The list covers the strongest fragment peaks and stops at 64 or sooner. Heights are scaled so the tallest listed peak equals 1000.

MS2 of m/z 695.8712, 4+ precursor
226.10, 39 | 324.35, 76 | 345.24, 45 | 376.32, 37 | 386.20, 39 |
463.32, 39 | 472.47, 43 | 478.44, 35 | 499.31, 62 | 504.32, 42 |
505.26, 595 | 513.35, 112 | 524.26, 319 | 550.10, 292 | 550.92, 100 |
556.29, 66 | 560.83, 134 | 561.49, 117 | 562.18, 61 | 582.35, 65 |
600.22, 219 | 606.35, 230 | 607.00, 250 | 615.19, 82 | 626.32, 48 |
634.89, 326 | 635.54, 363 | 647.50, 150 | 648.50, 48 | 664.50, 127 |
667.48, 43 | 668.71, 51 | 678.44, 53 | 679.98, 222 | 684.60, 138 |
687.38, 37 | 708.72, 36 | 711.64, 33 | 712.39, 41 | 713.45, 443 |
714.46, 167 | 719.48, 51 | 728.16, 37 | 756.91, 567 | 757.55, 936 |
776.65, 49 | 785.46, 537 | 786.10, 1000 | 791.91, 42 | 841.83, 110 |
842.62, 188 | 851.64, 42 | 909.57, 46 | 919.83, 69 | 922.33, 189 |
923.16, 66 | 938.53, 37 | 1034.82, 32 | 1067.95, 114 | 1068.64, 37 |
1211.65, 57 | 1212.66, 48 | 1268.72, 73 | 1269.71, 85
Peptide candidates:
1. (tmt)-DPASLPQC(cam)LGPGC(cam)VRPAQPSSK(tmt) | confident, 99%
PTMs: a TMT 6/10/11-plex tag on the N-terminus, carbamidomethylation on C8, carbamidomethylation on C13 and a TMT 6/10/11-plex tag on K22
Calculated mass: 2779.4515 Da
Error: +1.5 ppm
Matched intensity: 51%
Cleavages seen: 12 of 21
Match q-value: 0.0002
Species: Homo sapiens
Order not shown by the fragments: P2-A3, S4-L5, P6-Q7, C8-L9, V14-Q18, P19-S20
Peak labels: {"y4++": 324.35, "b1+": 345.24, "y1+": 376.32, "y2+": 463.32, "y12+++": 505.26, "b3+": 513.35, "y13+++": 524.26, "b4-H2O+": 582.35, "b4+ or y9++": 600.22, "b9++": 606.35, "y15+++": 615.19, "b10++": 634.89, "y4+": 647.50, "y4+ 13C": 648.50, "y10++": 679.98, "y11++": 708.72, "b5+": 713.45, "b5+ 13C": 714.46, "y12++ or y19+++": 756.91, "y13++": 785.46, "b13++": 791.91, "b14++ or y14++": 841.83, "y15++": 922.33, "b7+": 938.53, "y17++": 1034.82, "b18++": 1067.95, "b9+": 1211.65, "b9+ 13C": 1212.66, "b10+": 1268.72}

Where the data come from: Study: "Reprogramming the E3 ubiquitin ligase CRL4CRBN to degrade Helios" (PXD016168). The sample under study is from Homo sapiens. Conditions of this sample: run type: fraction series; strain: Jurkat; material: cells; health: T-cell acute lymphoblastic leukemia cell line; time: 4 hours; tmt channels: vehicle (DMSO) x3, ALV1 1 µM, ALV2 1 µM; fraction: 23. Peptides were produced with trypsin as the protease. Precursors were fragmented using CID; instrument: Orbitrap Fusion Lumos. The fragment scans are low resolution (about ±0.5 m/z).